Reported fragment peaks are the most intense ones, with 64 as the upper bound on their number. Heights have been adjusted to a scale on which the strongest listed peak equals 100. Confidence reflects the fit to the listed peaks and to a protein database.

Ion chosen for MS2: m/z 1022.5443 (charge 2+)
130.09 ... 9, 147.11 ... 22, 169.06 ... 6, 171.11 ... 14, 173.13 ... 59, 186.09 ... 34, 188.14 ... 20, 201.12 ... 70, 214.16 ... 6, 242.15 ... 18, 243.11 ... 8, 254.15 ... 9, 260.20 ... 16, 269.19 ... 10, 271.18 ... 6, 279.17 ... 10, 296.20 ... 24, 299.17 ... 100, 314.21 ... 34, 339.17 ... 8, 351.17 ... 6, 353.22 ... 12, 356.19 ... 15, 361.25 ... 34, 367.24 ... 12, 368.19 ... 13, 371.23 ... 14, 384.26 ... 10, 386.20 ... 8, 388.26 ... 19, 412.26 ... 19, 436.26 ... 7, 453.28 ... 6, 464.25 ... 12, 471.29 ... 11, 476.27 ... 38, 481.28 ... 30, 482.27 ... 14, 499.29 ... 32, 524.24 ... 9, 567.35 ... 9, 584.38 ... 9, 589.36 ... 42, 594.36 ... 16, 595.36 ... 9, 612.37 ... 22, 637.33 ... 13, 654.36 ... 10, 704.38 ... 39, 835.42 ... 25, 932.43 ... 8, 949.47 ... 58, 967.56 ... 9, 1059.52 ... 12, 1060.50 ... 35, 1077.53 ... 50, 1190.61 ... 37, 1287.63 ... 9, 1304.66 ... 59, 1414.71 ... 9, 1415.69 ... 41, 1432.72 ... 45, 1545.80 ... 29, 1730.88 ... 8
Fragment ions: 130.09 = y1-NH3 | 147.11 = y1 | 171.11 = internal LG | 173.13 = a2 | 186.09 = internal GQ | 201.12 = b2 | 214.16 = internal QI-CO | 242.15 = internal QI | 243.11 = internal QN | 260.20 = y2 | 296.20 = b3-H2O | 299.17 = internal LGQ | 314.21 = b3 | 353.22 = b4-H2O | 356.19 = internal IQN | 361.25 = y3 | 371.23 = b4 | 412.26 = internal ILGQ | 471.29 = a5 | 476.27 = y4 | 481.28 = b5-H2O | 499.29 = b5 | 584.38 = a6 | 589.36 = y5 | 594.36 = b6-H2O | 612.37 = b6 | 704.38 = y6 | 835.42 = y7 | 949.47 = y8 | 967.56 = b9 | 1059.52 = y9-H2O | 1060.50 = y9-NH3 | 1077.53 = y9 | 1190.61 = y10 | 1287.63 = y11-NH3 | 1304.66 = y11 | 1414.71 = y12-H2O | 1415.69 = y12-NH3 | 1432.72 = y12 | 1545.80 = y13 | 1730.88 = y15
ID: SILGQIQNLQNMDLDTIK
Assignment confidence: 0.99
Mass error: +3.4 ppm
Intensity explained: 83%
Protein match: Complexin-4 (CPLX4, Q7Z7G2)
Residues: 122-139
Taxon: Homo sapiens
Precursor neutral mass: 2043.074 Da
Residues whose order the peaks leave open: S1-I2

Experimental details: The sample is from Homo sapiens. Acquired with HCD fragmentation.